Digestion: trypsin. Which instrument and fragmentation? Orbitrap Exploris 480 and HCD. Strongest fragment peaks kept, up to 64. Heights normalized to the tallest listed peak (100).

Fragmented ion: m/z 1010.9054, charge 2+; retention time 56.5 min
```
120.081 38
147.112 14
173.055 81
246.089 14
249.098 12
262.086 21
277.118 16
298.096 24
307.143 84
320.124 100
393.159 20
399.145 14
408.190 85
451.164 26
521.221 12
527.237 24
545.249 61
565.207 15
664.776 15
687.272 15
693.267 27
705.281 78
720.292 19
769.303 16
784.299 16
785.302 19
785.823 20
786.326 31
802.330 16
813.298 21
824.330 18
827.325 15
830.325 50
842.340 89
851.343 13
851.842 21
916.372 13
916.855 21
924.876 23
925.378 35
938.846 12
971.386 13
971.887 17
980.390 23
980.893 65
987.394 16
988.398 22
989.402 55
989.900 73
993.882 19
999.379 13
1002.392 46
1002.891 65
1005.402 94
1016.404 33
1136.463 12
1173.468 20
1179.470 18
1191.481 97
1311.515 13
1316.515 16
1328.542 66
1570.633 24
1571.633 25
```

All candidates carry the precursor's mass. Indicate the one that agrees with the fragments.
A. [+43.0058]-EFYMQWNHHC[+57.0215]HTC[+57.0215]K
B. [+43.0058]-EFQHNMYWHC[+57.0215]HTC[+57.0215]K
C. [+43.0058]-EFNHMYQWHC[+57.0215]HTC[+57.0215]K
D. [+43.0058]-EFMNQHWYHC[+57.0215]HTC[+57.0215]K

It is D, [+43.0058]-EFMNQHWYHC[+57.0215]HTC[+57.0215]K. Matched b and y ions: 12 for A, 14 for B, 12 for C and 23 for D.

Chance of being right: 0.90
Ions assigned: 120.081: F immonium; 147.112: y1; 173.055: b1; 246.089: internal-MN; 262.086: internal-TC[+57.0215]; 298.096: internal-HC[+57.0215]; 307.143: y2; 320.124: b2; 393.159: internal-FMN; 399.145: internal-C[+57.0215]HT; 408.190: y3; 451.164: b3; 521.221: internal-FMNQ; 527.237: y4-H2O; 545.249: y4; 565.207: b4; 664.776: y9 2+; 687.272: y5-H2O; 693.267: b5; 705.281: y5; 720.292: y10-NH3 2+; 785.823: y11 2+; 786.326: y11 2+ M+1; 802.330: a6; 813.298: b6-NH3; 824.330: y6-H2O; 830.325: b6; 842.340: y6; 851.343: y12 2+; 851.842: y12 2+ M+1; 916.372: y13-NH3 2+; 924.876: y13 2+; 925.378: y13 2+ M+1; 987.394: y7-H2O; 999.379: b7-NH3; 1002.392: parent-NH3 2+; 1002.891: parent-NH3 2+ M+1; 1005.402: y7; 1016.404: b7; 1173.468: y8-H2O; 1179.470: b8; 1191.481: y8; 1311.515: y9-NH3; 1316.515: b9; 1328.542: y9; 1570.633: y11; 1571.633: y11 M+1